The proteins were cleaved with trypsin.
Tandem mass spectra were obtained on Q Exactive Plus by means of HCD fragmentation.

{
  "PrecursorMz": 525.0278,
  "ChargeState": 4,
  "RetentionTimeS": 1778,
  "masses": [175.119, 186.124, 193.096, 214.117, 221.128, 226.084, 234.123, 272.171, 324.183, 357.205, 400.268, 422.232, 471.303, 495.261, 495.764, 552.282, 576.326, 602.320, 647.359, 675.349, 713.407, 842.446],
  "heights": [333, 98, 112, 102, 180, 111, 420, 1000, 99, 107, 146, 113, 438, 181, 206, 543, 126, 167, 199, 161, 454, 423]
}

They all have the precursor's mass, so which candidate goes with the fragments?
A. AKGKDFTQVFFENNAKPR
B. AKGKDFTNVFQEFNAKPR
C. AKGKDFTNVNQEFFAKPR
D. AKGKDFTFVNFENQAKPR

D - AKGKDFTFVNFENQAKPR. Ion types: b and y; matched: 7 for A, 8 for B, 8 for C and 11 for D.

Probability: 99%
Explained peaks: {"y1 +R": 175.119, "y2 +P": 272.171, "y3 +K": 400.268, "y4 +A": 471.303, "y6 +NQ": 713.407, "y6^2": 357.205, "y7 +E": 842.446, "y8^2 +F": 495.261, "y9^2 +N": 552.282, "y11^2 +FV": 675.349, "b6^2": 324.183, "int KG": 186.124, "int VN": 214.117, "y8^2 13C": 495.764}